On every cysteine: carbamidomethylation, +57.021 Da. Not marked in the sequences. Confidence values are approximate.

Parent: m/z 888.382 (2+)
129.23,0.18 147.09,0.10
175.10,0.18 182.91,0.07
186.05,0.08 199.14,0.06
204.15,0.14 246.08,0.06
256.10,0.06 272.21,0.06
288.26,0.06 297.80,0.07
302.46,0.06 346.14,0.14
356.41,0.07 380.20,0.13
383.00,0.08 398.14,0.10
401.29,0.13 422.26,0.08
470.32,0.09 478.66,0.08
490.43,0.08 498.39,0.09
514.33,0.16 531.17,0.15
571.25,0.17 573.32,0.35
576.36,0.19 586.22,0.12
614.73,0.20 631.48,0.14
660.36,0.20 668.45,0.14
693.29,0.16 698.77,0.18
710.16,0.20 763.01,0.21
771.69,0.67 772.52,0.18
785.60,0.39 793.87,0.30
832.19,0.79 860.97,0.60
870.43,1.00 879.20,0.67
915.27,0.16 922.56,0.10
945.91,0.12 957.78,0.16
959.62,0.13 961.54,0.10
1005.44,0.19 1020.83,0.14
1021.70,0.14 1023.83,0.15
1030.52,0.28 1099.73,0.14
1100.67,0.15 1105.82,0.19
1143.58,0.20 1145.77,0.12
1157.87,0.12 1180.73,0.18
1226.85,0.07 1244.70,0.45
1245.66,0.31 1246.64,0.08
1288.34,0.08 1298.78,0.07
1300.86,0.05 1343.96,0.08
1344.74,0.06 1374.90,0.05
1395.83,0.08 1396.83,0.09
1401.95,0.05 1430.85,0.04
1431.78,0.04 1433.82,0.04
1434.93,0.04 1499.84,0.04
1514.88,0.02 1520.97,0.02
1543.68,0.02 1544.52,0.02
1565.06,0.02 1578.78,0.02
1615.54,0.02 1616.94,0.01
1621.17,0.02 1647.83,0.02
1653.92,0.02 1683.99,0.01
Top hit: SSGNSVTLDSGSQM[Oxidation]SM[Oxidation]R
How sure: near certain, 98%
Next best: none in contention
Elemental formula: C66H114N22O31S2; Theoretical neutral mass: 1774.7462 Da; Explained intensity: 28%; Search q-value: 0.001; Neutral mass: 1774.749 Da; Stretches of unproven order: S1-N4, S5-V6, S10-G11, S12-R17
Identified fragments: [(147.09, "a2+"), (175.10, "b2+ or y1+"), (204.15, "a3+"), (346.14, "b4+"), (514.33, "b6-H2O+"), (771.69, "y6+"), (772.52, "y6+ 13C"), (879.20, "parent-H2O++"), (915.27, "y8+"), (1005.44, "b11+"), (1030.52, "y9+"), (1143.58, "y10+"), (1244.70, "y11+"), (1245.66, "y11+ 13C"), (1430.85, "y13+"), (1431.78, "y13+ 13C")]

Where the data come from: The sample was taken from Arabidopsis thaliana. Sample conditions: material: seedlings; time: 10 days old. Protease: trypsin. Measurements were performed with Orbitrap Fusion as the instrument. Expect fragment mass errors of up to 0.5 m/z.